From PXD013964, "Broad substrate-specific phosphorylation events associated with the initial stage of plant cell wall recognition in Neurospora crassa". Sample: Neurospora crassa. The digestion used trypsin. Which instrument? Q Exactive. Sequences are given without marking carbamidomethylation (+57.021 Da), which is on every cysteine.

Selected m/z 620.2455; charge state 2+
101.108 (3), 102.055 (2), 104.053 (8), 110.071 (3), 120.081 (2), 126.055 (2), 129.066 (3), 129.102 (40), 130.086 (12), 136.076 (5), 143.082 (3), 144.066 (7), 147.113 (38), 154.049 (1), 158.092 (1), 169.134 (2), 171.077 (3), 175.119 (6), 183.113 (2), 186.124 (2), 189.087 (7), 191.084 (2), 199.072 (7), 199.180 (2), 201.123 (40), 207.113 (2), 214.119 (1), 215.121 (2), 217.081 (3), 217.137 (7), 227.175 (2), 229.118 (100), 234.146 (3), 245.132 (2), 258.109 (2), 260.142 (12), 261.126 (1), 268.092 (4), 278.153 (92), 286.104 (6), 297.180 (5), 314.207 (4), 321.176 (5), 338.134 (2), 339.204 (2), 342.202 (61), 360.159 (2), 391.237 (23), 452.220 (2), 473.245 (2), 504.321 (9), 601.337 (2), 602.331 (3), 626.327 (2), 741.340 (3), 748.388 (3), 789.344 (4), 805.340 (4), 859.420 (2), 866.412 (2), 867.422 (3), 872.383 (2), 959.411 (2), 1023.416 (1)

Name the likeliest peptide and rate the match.
* DTSM[+15.9949]SSYMSSK (probable, 95%)

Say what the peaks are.
imm(K) 101.108, imm(M) 104.053, y1-H2O+ 129.102, y1-NH3+ 130.086, imm(Y) 136.076, y1+ 147.113, a2+ 189.087, b2-H2O+ 199.072, b2+ 217.081, y2+ 234.146, b3-H2O+ 286.104, y3+ 321.176, y4+ 452.220, y7+ 789.344, y8-CH4SO+ 872.383, y9-CH4SO+ 959.411, y9+ 1023.416